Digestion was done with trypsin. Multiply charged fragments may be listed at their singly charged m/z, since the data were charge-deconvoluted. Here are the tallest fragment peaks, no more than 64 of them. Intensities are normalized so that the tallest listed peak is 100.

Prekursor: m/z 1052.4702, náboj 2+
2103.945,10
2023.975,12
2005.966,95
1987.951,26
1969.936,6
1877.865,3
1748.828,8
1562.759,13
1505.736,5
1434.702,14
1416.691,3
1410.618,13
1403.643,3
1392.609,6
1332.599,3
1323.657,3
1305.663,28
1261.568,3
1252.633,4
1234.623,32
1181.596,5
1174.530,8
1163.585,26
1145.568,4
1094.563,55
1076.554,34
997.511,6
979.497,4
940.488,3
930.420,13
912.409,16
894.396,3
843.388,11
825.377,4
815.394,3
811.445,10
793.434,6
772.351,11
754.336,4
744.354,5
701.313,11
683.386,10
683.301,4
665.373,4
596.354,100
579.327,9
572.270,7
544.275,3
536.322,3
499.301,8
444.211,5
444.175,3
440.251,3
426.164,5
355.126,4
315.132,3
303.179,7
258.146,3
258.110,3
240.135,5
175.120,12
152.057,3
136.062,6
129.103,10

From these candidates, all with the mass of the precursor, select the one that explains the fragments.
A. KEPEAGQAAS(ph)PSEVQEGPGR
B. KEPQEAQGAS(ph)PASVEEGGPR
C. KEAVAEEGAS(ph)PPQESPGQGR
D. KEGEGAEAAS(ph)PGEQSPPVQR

It's D: KEGEGAEAAS(ph)PGEQSPPVQR. Matches (b and y ions) = 2 for A, 2 for B, 2 for C and 18 for D.

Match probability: 98%
Peak identities: 175.120 -> y1; 240.135 -> b2-H2O; 258.110 -> EQ internal; 258.146 -> b2; 303.179 -> y2; 315.132 -> GEQ internal; 444.211 -> b4; 499.301 -> y4; 544.275 -> a6; 572.270 -> b6; 579.327 -> y5-NH3; 596.354 -> y5; 665.373 -> y6-H2O; 683.301 -> b7-H2O; 683.386 -> y6; 701.313 -> b7; 744.354 -> a8; 754.336 -> b8-H2O; 772.351 -> b8; 793.434 -> y7-H2O; 811.445 -> y7; 815.394 -> a9; 825.377 -> b9-H2O; 843.388 -> b9; 912.409 -> b10-H3PO4; 940.488 -> y8; 979.497 -> y9-H2O; 997.511 -> y9; 1076.554 -> y10-H2O; 1094.563 -> y10; 1163.585 -> y11-H3PO4; 1234.623 -> y12-H3PO4; 1261.568 -> y11; 1305.663 -> y13-H3PO4; 1332.599 -> y12; 1403.643 -> y13; 1410.618 -> b15-H3PO4; 1434.702 -> y14-H3PO4; 1505.736 -> y15-H3PO4; 1562.759 -> y16-H3PO4; 1748.828 -> y18-H3PO4; 1877.865 -> y19-H3PO4; 2103.945 -> precursor